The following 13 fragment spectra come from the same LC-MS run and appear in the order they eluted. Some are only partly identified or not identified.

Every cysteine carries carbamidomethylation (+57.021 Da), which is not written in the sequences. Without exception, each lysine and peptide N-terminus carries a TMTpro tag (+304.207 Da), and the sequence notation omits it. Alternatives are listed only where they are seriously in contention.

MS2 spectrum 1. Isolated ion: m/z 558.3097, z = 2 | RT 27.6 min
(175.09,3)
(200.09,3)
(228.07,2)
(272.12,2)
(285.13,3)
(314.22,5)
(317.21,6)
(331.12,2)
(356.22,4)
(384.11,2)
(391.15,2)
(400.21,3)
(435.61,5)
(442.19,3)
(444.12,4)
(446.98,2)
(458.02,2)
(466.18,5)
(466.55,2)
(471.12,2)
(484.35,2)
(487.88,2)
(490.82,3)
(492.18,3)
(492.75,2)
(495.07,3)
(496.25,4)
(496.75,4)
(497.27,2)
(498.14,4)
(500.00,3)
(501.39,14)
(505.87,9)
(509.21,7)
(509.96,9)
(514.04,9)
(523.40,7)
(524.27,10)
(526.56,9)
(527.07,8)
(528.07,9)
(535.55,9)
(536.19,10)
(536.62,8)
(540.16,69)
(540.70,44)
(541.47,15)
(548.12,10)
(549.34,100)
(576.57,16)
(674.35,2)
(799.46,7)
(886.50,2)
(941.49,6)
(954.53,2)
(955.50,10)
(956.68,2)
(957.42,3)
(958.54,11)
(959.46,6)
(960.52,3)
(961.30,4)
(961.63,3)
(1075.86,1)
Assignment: HEVEAAR 80%
Annotated peaks:
| m/z | ion |
|---|---|
| 175.09 | y1 |
| 317.21 | y3 |
| 674.35 | y6 |
| 442.19 | b1 |
| 799.46 | b4 |
| 941.49 | b6 |
| 228.07 | y2-H2O |
| 549.34 | precursor-H2O 2+ |

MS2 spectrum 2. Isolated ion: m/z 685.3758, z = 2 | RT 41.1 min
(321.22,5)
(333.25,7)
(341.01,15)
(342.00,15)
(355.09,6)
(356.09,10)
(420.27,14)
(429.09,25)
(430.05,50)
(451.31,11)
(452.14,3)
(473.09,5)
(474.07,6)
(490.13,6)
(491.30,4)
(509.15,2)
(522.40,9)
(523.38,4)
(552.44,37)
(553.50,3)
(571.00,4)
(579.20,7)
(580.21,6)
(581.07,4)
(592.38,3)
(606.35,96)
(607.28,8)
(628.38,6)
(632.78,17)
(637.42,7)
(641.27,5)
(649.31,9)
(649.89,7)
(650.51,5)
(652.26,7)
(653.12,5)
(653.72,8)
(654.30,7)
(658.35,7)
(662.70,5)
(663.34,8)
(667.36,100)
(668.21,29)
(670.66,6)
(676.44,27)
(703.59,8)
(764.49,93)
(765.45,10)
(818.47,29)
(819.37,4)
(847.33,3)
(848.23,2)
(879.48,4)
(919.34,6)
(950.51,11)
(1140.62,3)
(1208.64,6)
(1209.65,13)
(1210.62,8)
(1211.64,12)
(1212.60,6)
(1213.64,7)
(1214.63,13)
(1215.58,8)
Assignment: DADPDTK 99%
Elemental formula: C46[13C]14H98N10[15N]4O21
Error: -0.8 ppm
Bonds covered: 6 of 6
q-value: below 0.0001
Species: Streptomyces formicae
Annotated peaks:
| m/z | ion |
|---|---|
| 451.31 | y1 |
| 552.44 | y2 |
| 667.36 | y3 |
| 764.49 | y4 |
| 879.48 | y5 |
| 950.51 | y6 |
| 420.27 | b1 |
| 491.30 | b2 |
| 606.35 | b3 |
| 818.47 | b5 |
| 919.34 | b6 |
| 676.44 | precursor-H2O 2+ |
| 452.14 | y1 M+1 |
| 553.50 | y2 M+1 |
| 607.28 | b3 M+1 |
| 668.21 | y3 M+1 |
| 765.45 | y4 M+1 |
| 819.37 | b5 M+1 |

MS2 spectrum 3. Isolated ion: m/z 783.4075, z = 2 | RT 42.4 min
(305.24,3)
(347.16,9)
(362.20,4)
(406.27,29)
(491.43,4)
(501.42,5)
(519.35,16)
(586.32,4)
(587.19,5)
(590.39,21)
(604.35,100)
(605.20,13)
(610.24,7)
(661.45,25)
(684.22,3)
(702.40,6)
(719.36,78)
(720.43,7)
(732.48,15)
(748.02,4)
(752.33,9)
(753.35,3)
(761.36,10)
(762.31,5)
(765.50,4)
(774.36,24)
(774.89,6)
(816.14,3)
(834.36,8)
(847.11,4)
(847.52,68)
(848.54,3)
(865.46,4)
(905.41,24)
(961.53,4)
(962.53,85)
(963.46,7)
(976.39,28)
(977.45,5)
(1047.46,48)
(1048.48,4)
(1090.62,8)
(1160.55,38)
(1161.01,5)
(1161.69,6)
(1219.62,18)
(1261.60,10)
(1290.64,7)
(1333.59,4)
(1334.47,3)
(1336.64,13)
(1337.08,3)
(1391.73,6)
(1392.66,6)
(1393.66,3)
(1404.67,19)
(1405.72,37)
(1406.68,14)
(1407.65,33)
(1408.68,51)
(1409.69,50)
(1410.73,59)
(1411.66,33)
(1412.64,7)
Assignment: TIAAADDQEATR 99%
Elemental formula: C58[13C]7H109N17[15N]2O25
Error: -0.8 ppm
Bonds covered: 11 of 11
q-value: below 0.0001
Species: Streptomyces formicae
Annotated peaks:
| m/z | ion |
|---|---|
| 347.16 | y3 |
| 604.35 | y5 |
| 719.36 | y6 |
| 834.36 | y7 |
| 905.41 | y8 |
| 976.39 | y9 |
| 1047.46 | y10 |
| 1160.55 | y11 |
| 406.27 | b1 |
| 519.35 | b2 |
| 590.39 | b3 |
| 661.45 | b4 |
| 732.48 | b5 |
| 847.52 | b6 |
| 962.53 | b7 |
| 1090.62 | b8 |
| 1219.62 | b9 |
| 1290.64 | b10 |
| 1391.73 | b11 |
| 586.32 | y5-H2O |
| 587.19 | y5-NH3 |
| 702.40 | y6-NH3 |
| 501.42 | b2-H2O |
| 491.43 | a2 |
| 774.36 | precursor-H2O 2+ |
| 605.20 | y5 M+1 |
| 720.43 | y6 M+1 |
| 848.54 | b6 M+1 |
| 963.46 | b7 M+1 |
| 977.45 | y9 M+1 |
| 1048.48 | y10 M+1 |
| 1392.66 | b11 M+1 |

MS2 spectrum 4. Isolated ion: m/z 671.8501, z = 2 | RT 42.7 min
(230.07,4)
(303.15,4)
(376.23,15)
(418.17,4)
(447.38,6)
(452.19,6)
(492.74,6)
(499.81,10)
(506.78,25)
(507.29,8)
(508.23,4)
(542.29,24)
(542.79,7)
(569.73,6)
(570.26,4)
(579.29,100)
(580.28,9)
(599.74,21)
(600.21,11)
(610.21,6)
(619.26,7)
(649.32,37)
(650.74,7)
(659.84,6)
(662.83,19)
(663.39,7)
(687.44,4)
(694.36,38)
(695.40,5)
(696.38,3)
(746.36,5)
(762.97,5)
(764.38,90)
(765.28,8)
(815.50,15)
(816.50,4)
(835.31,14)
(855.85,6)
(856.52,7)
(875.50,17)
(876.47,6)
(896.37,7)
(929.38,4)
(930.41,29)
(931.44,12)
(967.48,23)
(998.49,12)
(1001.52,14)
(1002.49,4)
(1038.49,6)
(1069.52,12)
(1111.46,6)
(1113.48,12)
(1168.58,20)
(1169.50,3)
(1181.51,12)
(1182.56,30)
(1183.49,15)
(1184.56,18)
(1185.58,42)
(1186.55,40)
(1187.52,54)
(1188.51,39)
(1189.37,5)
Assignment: AASDDAYAVR 99%
Elemental formula: C51[13C]7H92N14[15N]2O20
Error: +0.5 ppm
Bonds covered: 8 of 9
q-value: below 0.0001
Species: Streptomyces formicae
Annotated peaks:
| m/z | ion |
|---|---|
| 579.29 | y5 |
| 694.36 | y6 |
| 896.37 | y8 |
| 967.48 | y9 |
| 376.23 | b1 |
| 447.38 | b2 |
| 649.32 | b4 |
| 764.38 | b5 |
| 835.31 | b6 |
| 998.49 | b7 |
| 1069.52 | b8 |
| 1168.58 | b9 |
| 746.36 | b5-H2O |
| 662.83 | precursor-H2O 2+ |
| 580.28 | y5 M+1 |
| 695.40 | y6 M+1 |
| 765.28 | b5 M+1 |
| 1169.50 | b9 M+1 |

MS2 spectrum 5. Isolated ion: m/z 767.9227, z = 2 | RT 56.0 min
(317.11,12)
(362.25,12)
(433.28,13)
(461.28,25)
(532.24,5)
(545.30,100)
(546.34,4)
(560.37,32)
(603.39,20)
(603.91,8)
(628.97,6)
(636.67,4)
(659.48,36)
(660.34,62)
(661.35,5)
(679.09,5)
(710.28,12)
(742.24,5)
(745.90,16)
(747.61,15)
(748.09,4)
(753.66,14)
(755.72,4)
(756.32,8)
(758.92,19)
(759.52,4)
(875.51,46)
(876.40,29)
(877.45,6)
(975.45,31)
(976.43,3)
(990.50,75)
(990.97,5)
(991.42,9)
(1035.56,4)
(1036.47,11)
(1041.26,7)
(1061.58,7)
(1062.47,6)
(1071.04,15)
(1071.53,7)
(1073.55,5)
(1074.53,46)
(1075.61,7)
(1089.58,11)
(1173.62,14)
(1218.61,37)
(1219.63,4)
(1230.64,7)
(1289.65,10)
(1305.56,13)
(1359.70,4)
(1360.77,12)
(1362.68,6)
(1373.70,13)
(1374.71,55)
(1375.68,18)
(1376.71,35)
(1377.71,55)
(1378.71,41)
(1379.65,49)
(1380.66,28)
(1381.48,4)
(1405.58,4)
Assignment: GVVVTDDVEAAR 99%
Elemental formula: C59[13C]7H112N16[15N]2O23
Error: -1.0 ppm
Bonds covered: 10 of 11
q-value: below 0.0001
Species: Streptomyces formicae
Annotated peaks:
| m/z | ion |
|---|---|
| 317.11 | y3 |
| 545.30 | y5 |
| 660.34 | y6 |
| 876.40 | y8 |
| 975.45 | y9 |
| 1074.53 | y10 |
| 1173.62 | y11 |
| 362.25 | b1 |
| 461.28 | b2 |
| 560.37 | b3 |
| 659.48 | b4 |
| 875.51 | b6 |
| 990.50 | b7 |
| 1089.58 | b8 |
| 1218.61 | b9 |
| 1289.65 | b10 |
| 1360.77 | b11 |
| 1071.53 | b8-H2O |
| 433.28 | a2 |
| 532.24 | a3 |
| 1061.58 | a8 |
| 758.92 | precursor-H2O 2+ |
| 546.34 | y5 M+1 |
| 661.35 | y6 M+1 |
| 877.45 | y8 M+1 |
| 976.43 | y9 M+1 |
| 1075.61 | y10 M+1 |
| 1219.63 | b9 M+1 |

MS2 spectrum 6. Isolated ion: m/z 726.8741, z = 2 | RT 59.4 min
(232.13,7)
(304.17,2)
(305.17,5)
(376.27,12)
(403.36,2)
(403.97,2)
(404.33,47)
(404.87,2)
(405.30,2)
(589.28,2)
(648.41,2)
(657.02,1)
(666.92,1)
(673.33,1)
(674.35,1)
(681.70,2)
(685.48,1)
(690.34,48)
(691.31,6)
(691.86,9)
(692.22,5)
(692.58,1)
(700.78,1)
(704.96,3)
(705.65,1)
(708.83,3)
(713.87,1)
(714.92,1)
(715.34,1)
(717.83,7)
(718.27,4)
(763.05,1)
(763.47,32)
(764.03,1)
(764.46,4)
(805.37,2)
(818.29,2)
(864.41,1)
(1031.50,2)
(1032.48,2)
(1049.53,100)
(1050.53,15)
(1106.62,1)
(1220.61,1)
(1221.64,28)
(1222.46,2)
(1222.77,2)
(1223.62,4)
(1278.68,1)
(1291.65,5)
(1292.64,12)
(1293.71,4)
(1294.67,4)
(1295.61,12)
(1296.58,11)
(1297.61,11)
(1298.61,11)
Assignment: VPFDTGGQDGR 99%
Elemental formula: C56[13C]7H98N16[15N]2O21
Error: +0.5 ppm
Bonds covered: 6 of 10
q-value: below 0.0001
Species: Streptomyces formicae
Annotated peaks:
| m/z | ion |
|---|---|
| 232.13 | y2 |
| 690.34 | y7 |
| 805.37 | y8 |
| 1049.53 | y10 |
| 404.33 | b1 |
| 763.47 | b4 |
| 1106.62 | b8 |
| 1221.64 | b9 |
| 1278.68 | b10 |
| 1031.50 | y10-H2O |
| 376.27 | a1 |
| 717.83 | precursor-H2O 2+ |
| 691.31 | y7 M+1 |
| 1050.53 | y10 M+1 |
| 1222.46 | b9 M+1 |

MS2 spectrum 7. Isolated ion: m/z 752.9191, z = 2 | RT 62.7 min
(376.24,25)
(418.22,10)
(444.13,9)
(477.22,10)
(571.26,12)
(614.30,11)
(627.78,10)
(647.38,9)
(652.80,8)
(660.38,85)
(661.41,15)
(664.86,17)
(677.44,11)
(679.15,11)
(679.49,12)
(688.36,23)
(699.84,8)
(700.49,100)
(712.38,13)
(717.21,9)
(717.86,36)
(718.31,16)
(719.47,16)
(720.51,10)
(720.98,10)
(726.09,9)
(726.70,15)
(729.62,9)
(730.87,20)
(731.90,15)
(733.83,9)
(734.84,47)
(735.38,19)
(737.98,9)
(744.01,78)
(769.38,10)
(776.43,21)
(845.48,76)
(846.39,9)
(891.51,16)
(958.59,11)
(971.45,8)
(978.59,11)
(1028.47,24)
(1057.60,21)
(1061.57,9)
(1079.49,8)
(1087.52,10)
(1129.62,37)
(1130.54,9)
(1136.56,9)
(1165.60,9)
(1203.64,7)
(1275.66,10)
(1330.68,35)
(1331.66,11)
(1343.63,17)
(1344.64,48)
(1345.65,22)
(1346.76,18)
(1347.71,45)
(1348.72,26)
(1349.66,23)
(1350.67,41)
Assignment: ATGPVDIVTGDR 99%
Elemental formula: C58[13C]7H110N16[15N]2O22
Error: +1.3 ppm
Bonds covered: 7 of 11
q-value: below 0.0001
Annotated peaks:
| m/z | ion |
|---|---|
| 660.38 | y6 |
| 971.45 | y9 |
| 1028.47 | y10 |
| 1129.62 | y11 |
| 376.24 | b1 |
| 477.22 | b2 |
| 845.48 | b6 |
| 958.59 | b7 |
| 1057.60 | b8 |
| 1330.68 | b11 |
| 712.38 | b5-H2O |
| 744.01 | precursor-H2O 2+ |
| 661.41 | y6 M+1 |
| 846.39 | b6 M+1 |
| 1130.54 | y11 M+1 |
| 1331.66 | b11 M+1 |

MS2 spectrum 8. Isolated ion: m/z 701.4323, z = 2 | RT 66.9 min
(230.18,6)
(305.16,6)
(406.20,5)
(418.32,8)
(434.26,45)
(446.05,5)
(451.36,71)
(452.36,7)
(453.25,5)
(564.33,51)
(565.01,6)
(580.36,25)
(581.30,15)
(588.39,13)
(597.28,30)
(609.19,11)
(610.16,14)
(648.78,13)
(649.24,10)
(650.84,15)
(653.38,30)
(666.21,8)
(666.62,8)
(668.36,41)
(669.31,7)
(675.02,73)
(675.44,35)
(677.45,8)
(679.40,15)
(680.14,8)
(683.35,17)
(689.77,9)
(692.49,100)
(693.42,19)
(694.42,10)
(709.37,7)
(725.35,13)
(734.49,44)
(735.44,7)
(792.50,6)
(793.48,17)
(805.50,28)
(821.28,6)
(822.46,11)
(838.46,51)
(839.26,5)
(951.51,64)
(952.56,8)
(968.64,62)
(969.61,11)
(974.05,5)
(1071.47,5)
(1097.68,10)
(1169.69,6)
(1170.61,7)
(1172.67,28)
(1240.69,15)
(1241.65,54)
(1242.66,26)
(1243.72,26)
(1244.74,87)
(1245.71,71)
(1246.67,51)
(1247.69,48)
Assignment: EYAGIIK 99%
Elemental formula: C53[13C]14H110N10[15N]4O17
Error: -1.7 ppm
Bonds covered: 6 of 6
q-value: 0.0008
Species: Streptomyces formicae
Annotated peaks:
| m/z | ion |
|---|---|
| 451.36 | y1 |
| 564.33 | y2 |
| 677.45 | y3 |
| 734.49 | y4 |
| 805.50 | y5 |
| 968.64 | y6 |
| 434.26 | b1 |
| 597.28 | b2 |
| 668.36 | b3 |
| 725.35 | b4 |
| 838.46 | b5 |
| 951.51 | b6 |
| 406.20 | a1 |
| 692.49 | precursor-H2O 2+ |
| 452.36 | y1 M+1 |
| 669.31 | b3 M+1 |
| 735.44 | y4 M+1 |
| 839.26 | b5 M+1 |
| 952.56 | b6 M+1 |
| 969.61 | y6 M+1 |

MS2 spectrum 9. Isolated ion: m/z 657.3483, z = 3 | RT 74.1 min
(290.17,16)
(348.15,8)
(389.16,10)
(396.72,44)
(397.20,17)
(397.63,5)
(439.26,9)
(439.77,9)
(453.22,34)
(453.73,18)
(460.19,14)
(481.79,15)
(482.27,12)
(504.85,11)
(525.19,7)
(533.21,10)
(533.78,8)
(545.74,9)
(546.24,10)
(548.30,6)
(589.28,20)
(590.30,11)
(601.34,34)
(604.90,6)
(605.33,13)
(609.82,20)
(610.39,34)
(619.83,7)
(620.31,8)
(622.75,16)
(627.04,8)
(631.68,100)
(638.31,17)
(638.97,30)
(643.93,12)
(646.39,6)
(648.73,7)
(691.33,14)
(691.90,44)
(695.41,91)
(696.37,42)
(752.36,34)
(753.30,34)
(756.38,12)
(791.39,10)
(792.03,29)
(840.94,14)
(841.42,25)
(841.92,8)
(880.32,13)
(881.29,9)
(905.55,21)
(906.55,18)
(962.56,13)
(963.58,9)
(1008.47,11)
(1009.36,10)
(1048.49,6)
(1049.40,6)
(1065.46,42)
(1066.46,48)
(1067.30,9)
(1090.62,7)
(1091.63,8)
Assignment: IYNPLGQQYEAVDR 99%
Elemental formula: C82[13C]7H137N21[15N]2O27
Error: +0.0 ppm
Bonds covered: 10 of 13
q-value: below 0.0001
Annotated peaks:
| m/z | ion |
|---|---|
| 290.17 | y2 |
| 389.16 | y3 |
| 460.19 | y4 |
| 589.28 | y5 |
| 752.36 | y6 |
| 880.32 | y7 |
| 1008.47 | y8 |
| 504.85 | y8 2+ |
| 1065.46 | y9 |
| 533.21 | y9 2+ |
| 638.31 | y11 2+ |
| 396.72 | b4 2+ |
| 905.55 | b5 |
| 962.56 | b6 |
| 1090.62 | b7 |
| 545.74 | b7 2+ |
| 609.82 | b8 2+ |
| 691.33 | b9 2+ |
| 756.38 | b10 2+ |
| 791.39 | b11 2+ |
| 841.42 | b12 2+ |
| 1048.49 | y9-NH3 |
| 695.41 | b3 or y12 2+ |
| 881.29 | y7 M+1 |
| 963.58 | b6 M+1 |

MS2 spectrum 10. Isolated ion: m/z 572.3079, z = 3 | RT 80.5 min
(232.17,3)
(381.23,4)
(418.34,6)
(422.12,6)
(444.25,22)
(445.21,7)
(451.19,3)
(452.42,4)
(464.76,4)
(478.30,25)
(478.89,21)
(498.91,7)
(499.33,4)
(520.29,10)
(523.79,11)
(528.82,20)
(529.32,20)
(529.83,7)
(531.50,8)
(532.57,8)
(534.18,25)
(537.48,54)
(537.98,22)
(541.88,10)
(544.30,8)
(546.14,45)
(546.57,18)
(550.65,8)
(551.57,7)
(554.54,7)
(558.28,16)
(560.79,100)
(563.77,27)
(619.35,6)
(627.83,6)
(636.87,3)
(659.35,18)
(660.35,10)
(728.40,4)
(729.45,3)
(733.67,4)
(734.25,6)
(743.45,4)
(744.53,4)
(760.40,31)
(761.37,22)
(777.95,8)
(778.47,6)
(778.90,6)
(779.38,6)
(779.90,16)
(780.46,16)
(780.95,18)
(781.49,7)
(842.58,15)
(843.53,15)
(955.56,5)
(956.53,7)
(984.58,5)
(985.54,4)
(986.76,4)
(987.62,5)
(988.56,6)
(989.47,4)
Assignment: LYFNITTNPDGR 90%
Elemental formula: C71[13C]7H120N18[15N]2O23
Error: +0.5 ppm
Bonds covered: 8 of 11
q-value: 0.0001
Species: Streptomyces formicae
Annotated peaks:
| m/z | ion |
|---|---|
| 232.17 | y2 |
| 444.25 | y4 |
| 558.28 | y5 |
| 659.35 | y6 |
| 760.40 | y7 |
| 987.62 | y9 |
| 418.34 | b1 |
| 728.40 | b3 |
| 842.58 | b4 |
| 955.56 | b5 |
| 478.30 | b5 2+ |
| 528.82 | b6 2+ |
| 445.21 | y4 M+1 |
| 660.35 | y6 M+1 |

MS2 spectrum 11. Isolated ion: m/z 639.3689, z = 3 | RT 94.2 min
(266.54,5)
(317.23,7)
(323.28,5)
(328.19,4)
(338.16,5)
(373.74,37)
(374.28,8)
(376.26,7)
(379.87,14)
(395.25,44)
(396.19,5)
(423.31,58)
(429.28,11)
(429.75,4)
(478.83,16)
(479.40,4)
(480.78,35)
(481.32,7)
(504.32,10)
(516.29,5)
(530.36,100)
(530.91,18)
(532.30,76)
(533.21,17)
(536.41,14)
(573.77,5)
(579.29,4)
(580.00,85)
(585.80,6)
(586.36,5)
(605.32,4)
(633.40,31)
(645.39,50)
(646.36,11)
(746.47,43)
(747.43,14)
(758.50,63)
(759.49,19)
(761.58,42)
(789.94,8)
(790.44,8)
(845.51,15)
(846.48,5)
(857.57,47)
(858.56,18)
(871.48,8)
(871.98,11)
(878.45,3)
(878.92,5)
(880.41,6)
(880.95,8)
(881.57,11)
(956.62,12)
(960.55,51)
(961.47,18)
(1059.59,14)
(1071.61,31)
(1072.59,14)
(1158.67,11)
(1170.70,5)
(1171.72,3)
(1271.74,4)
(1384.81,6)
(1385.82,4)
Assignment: AQELVDVVLLHGYR 99%
Elemental formula: C81[13C]7H143N21[15N]2O24
Error: -0.2 ppm
Bonds covered: 13 of 13
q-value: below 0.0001
Species: Streptomyces formicae
Annotated peaks:
| m/z | ion |
|---|---|
| 338.16 | y2 |
| 395.25 | y3 |
| 532.30 | y4 |
| 645.39 | y5 |
| 323.28 | y5 2+ |
| 758.50 | y6 |
| 379.87 | y6 2+ |
| 857.57 | y7 |
| 429.28 | y7 2+ |
| 956.62 | y8 |
| 478.83 | y8 2+ |
| 1071.61 | y9 |
| 536.41 | y9 2+ |
| 1170.70 | y10 |
| 585.80 | y10 2+ |
| 376.26 | b1 |
| 504.32 | b2 |
| 633.40 | b3 |
| 317.23 | b3 2+ |
| 746.47 | b4 |
| 373.74 | b4 2+ |
| 845.51 | b5 |
| 960.55 | b6 |
| 480.78 | b6 2+ |
| 1059.59 | b7 |
| 530.36 | b7 2+ |
| 1158.67 | b8 |
| 580.00 | b8 2+ |
| 1271.74 | b9 |
| 1384.81 | b10 |
| 761.58 | b11 2+ |
| 789.94 | b12 2+ |
| 871.98 | b13 2+ |
| 605.32 | a3 |
| 396.19 | y3 M+1 |
| 533.21 | y4 M+1 |
| 646.36 | y5 M+1 |
| 747.43 | b4 M+1 |
| 759.49 | y6 M+1 |
| 846.48 | b5 M+1 |
| 858.56 | y7 M+1 |
| 961.47 | b6 M+1 |
| 1072.59 | y9 M+1 |
| 1171.72 | y10 M+1 |
| 1385.82 | b10 M+1 |

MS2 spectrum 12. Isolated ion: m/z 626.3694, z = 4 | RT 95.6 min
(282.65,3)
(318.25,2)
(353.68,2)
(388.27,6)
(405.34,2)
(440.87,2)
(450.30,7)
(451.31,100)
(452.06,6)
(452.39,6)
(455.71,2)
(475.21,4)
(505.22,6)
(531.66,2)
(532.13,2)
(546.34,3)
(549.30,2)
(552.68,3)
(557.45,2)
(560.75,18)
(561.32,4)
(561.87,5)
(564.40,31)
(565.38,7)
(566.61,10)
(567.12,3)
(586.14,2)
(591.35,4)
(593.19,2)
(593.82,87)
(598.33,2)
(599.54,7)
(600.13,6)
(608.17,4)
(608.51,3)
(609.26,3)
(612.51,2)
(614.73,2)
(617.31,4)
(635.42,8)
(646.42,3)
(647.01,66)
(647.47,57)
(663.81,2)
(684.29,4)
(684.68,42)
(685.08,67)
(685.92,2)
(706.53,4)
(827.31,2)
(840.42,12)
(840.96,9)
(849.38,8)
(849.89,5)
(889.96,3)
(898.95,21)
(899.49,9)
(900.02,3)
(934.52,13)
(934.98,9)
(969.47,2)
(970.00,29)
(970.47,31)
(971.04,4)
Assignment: SLGSDNAINIVHATVAALK 99%
Elemental formula: C98[13C]14H190N26[15N]4O33
Error: +0.9 ppm
Bonds covered: 6 of 18
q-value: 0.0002
Species: Streptomyces formicae
Annotated peaks:
| m/z | ion |
|---|---|
| 451.31 | y1 |
| 564.40 | y2 |
| 635.42 | y3 |
| 706.53 | y4 |
| 505.22 | b2 |
| 849.38 | b14 2+ |
| 898.95 | b15 2+ |
| 934.52 | b16 2+ |
| 970.47 | b17 2+ |
| 546.34 | y2-H2O |
| 840.42 | b14-H2O 2+ |
| 565.38 | y2 M+1 |

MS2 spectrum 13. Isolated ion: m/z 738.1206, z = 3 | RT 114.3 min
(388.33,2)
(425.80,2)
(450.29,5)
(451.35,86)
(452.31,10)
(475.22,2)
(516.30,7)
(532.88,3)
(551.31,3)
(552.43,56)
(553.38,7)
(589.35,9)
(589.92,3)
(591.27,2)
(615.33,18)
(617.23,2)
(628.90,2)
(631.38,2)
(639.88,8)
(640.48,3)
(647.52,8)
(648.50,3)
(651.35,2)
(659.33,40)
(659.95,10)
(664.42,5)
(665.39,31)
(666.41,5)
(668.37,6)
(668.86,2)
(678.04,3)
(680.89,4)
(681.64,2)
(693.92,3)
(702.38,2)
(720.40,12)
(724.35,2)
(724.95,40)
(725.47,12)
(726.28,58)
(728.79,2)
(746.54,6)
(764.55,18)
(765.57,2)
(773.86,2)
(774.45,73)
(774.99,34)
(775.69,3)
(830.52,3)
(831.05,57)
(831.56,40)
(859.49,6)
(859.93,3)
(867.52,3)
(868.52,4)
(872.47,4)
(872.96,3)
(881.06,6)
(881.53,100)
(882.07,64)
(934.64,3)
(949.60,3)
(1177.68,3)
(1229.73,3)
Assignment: VFAEVVDITGIVLTK 99%
Elemental formula: C91[13C]14H176N18[15N]4O28
Error: +1.1 ppm
Bonds covered: 9 of 14
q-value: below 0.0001
Species: Streptomyces formicae
Annotated peaks:
| m/z | ion |
|---|---|
| 451.35 | y1 |
| 552.43 | y2 |
| 665.39 | y3 |
| 764.55 | y4 |
| 934.64 | y6 |
| 551.31 | b2 |
| 949.60 | b6 |
| 532.88 | b7 2+ |
| 1177.68 | b8 |
| 589.35 | b8 2+ |
| 639.88 | b9 2+ |
| 724.95 | b11 2+ |
| 774.45 | b12 2+ |
| 831.05 | b13 2+ |
| 881.53 | b14 2+ |
| 647.52 | y3-H2O |
| 746.54 | y4-H2O |
| 659.33 | b10-H2O 2+ |
| 452.31 | y1 M+1 |
| 553.38 | y2 M+1 |
| 666.41 | y3 M+1 |

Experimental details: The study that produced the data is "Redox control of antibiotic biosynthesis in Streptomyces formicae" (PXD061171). The analysed material came from Streptomyces formicae. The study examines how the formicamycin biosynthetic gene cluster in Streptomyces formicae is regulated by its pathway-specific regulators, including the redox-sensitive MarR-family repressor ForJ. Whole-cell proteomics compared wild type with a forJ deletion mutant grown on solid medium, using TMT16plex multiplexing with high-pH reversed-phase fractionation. Sample conditions: material: whole-cell biomass; medium: SFM agar; time: 5 days growth. Proteolysis was carried out with trypsin. Instrument = Orbitrap Eclipse; fragmentation = CID. Fragment tolerance: 0.5 m/z.